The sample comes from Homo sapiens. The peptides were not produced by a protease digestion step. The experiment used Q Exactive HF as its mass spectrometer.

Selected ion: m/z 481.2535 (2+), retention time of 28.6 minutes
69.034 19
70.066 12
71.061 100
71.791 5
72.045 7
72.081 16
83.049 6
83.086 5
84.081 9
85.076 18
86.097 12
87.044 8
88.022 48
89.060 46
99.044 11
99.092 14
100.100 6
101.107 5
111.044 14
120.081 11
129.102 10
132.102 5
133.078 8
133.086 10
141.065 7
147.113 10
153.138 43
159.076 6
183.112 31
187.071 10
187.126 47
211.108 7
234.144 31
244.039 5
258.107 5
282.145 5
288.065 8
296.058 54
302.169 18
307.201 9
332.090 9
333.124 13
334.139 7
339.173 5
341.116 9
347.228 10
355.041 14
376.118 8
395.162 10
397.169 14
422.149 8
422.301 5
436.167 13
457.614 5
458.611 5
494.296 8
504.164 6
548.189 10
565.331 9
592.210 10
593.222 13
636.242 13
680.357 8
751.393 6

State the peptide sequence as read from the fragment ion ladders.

The neutral mass calculated from the precursor m/z 481.2535 and charge 2+ is 960.492 Da.

y ladder, read from the C-terminal end, beginning with water plus a proton (19.018):
y1 147.113: +128.095 = K
y2 234.144: +87.031 = S
y3 347.228: +113.084 = L/I
y4 494.296: +147.068 = F
y5 565.331: +71.035 = A
y6 680.357: +115.026 = D
y7 751.393: +71.036 = A
Subtract the last y ion from the whole peptide (MH+): 210.11 = unidentified residues

b series, reading in from the N-terminus, initial value a proton (1.007):
b(n) 211.108: +210.101 = unidentified residues
b(n) 282.145: +71.037 = A
b(n) 397.169: +115.024 = D

Result: <gap 210.101>ADAFLSK, incomplete where a mass is shown. L is written for L/I.

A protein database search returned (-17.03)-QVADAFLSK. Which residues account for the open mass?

210.101 Da is (-17.03)-QV, whose residues add up to 210.100.
The whole peptide comes to 960.492 Da, against 960.492 measured.

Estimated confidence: confident
Labelled peaks: {"147.113": "y1", "234.144": "y2", "347.228": "y3", "494.296": "y4", "565.331": "y5", "680.357": "y6", "751.393": "y7", "211.108": "b2", "282.145": "b3", "397.169": "b4", "129.102": "y1-H2O", "183.112": "a2", "72.081": "imm. V", "84.081": "imm. K-NH3", "86.097": "imm. L/I", "101.107": "imm. K", "120.081": "imm. F"}